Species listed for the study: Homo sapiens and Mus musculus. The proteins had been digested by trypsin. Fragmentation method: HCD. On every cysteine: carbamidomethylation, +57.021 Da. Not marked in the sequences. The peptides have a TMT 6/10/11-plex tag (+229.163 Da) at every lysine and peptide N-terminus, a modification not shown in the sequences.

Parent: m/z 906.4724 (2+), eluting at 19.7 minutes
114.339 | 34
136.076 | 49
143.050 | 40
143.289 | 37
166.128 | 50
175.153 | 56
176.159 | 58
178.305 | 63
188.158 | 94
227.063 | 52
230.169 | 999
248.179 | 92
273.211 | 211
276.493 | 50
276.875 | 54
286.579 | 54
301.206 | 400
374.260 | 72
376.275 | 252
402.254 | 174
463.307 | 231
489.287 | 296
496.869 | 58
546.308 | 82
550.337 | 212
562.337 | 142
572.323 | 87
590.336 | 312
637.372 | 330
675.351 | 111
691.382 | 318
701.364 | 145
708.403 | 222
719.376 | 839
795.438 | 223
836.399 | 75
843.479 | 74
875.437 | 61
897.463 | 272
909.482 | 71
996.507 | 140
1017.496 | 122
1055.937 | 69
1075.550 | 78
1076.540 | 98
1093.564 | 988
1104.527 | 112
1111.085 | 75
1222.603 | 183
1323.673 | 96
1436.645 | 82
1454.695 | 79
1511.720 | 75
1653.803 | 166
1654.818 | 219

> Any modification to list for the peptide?
Nope.

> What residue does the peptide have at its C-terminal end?
The residue is lysine (K).

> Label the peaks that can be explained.
230.169,cleaved tag
1093.564,y(9)
719.376,b(5)
301.206,b(1)
637.372,y(4)
691.382,y(5)-NH3
590.336,b(4)
489.287,b(3)
897.463,precursor-H2O++
376.275,y(1)
463.307,y(2)
795.438,y(6)
708.403,y(5)
550.337,y(3)
273.211,a(1)
1222.603,y(10)
402.254,b(2)
701.364,b(5)-H2O
562.337,a(4)
996.507,y(8)
1017.496,b(8)
1104.527,b(9)
1076.540,y(9)-NH3
1323.673,y(11)
572.323,b(4)-H2O
1436.645,b(13)
1075.550,y(9)-H2O
1511.720,y(13)
374.260,a(2)
909.482,y(7)

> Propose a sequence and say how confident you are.
ATSTEPSNSASSSK
ID confidence: secure
Competing matches: none close